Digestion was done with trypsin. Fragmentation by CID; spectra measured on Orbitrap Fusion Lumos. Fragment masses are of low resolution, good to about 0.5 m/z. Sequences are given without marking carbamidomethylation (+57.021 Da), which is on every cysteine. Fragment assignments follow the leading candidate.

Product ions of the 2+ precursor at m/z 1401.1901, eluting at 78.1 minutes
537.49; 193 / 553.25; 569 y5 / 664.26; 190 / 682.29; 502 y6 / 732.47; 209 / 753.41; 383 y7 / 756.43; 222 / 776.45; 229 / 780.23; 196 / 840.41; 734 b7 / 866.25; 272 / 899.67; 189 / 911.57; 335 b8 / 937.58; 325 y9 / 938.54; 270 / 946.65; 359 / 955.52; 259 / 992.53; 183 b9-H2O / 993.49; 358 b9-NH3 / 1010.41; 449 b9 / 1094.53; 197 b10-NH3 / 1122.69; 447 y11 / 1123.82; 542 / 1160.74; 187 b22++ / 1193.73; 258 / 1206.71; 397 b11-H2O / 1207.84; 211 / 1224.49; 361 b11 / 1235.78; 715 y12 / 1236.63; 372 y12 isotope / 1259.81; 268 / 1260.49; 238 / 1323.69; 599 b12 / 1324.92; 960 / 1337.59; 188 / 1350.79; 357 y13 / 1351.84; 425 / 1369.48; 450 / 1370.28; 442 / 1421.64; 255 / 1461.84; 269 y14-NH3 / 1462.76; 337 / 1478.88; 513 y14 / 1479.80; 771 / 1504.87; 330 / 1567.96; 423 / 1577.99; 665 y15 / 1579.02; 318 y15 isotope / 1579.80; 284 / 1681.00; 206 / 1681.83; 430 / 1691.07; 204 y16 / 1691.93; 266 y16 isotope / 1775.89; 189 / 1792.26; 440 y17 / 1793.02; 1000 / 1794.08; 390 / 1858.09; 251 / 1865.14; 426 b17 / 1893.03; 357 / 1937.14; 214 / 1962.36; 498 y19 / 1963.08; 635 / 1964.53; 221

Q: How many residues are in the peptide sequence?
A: Residues: 26.

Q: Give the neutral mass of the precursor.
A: A neutral mass of 2800.366 Da follows from (m/z − 1.00728) × 2.

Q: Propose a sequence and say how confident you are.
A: M(ox)NVNHLDAVTLVQDLGQALAEAGYDK
Estimated confidence: near certain, 98%

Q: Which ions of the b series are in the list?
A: b7, b8, b9, b11, b12, b17 and b22.